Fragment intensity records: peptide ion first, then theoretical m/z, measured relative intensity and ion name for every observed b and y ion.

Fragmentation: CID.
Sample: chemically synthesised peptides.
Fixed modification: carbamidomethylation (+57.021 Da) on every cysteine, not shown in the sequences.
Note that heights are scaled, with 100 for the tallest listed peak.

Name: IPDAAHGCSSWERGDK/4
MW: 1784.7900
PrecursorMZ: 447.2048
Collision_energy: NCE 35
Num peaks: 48
147.113 1 y1
159.092 1 y4+++
160.084 1 y3++
202.106 1 y5+++
211.144 1 b2
238.135 1 y4++
262.140 1 y2
264.133 1 y6+++
293.144 1 y7+++
303.156 1 b6++
319.161 1 y3
322.154 1 y8+++
326.171 1 b3
331.666 1 b7++
375.498 1 y9+++
394.505 1 y10+++
397.208 1 b4
411.682 1 b8++
439.212 1 y7++
455.198 1 b9++
463.870 1 y12+++
468.245 1 b5
475.262 1 y4
482.728 1 y8++
487.549 1 y13+++
498.714 1 b10++
508.893 1 b14+++
525.892 12 y14+++
547.235 2 b15+++
558.243 100 y15+++
562.743 1 y9++
591.254 3 y10++
591.753 3 b11++
604.305 1 y5
605.304 1 b6
656.275 1 b12++
659.783 1 y11++
662.326 1 b7
695.302 2 y12++
730.820 2 y13++
734.325 1 b13++
762.836 1 b14++
788.334 1 y14++
790.384 1 y6
822.356 1 b8
877.416 1 y7
909.388 1 b9
964.448 1 y8

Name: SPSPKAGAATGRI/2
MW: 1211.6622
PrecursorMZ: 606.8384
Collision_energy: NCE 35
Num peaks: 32
185.092 3 b2
272.124 3 b3
288.203 1 y2
313.169 4 b7++
323.188 1 y7++
345.224 3 y3
369.177 1 b4
384.206 5 b9++
422.754 31 y9++
434.730 1 b10++
446.272 6 y4
463.241 2 b11++
471.280 100 y10++
497.272 7 b5
514.796 77 y11++
517.309 13 y5
541.291 15 b12++
563.322 9 y12++
568.309 8 b6
588.346 11 y6
625.330 1 b7
645.368 54 y7
696.367 3 b8
716.405 72 y8
767.405 2 b9
844.500 10 y9
868.452 2 b10
925.474 1 b11
941.553 42 y10
1028.585 13 y11
1081.575 1 b12
1125.637 1 y12

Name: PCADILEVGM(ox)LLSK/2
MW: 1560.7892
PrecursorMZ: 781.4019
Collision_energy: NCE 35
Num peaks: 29
234.145 4 y2
258.091 13 b2
329.128 13 b3
347.229 13 y3
382.223 1 y7++
444.155 48 b4
460.313 9 y4
503.286 6 y9++
557.239 35 b5
559.828 2 y10++
607.348 11 y5
617.342 3 y11++
664.370 80 y6
670.323 39 b6
732.875 10 y13++
763.438 100 y7
799.365 28 b7
892.481 64 y8
898.434 35 b8
955.455 7 b9
1005.565 96 y9
1102.491 10 b10
1118.649 22 y10
1215.575 12 b11
1233.676 19 y11
1304.713 40 y12
1328.659 25 b12
1415.691 11 b13
1464.744 2 y13

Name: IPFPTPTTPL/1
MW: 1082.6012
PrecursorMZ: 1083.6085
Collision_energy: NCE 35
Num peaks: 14
330.202 4 y3
358.213 4 b3
431.250 1 y4
455.265 3 b4
528.303 79 y5
556.313 48 b5
629.350 4 y6
653.366 2 b6
726.403 100 y7
754.413 21 b7
855.461 70 b8
873.472 83 y8
952.514 32 b9
970.524 77 y9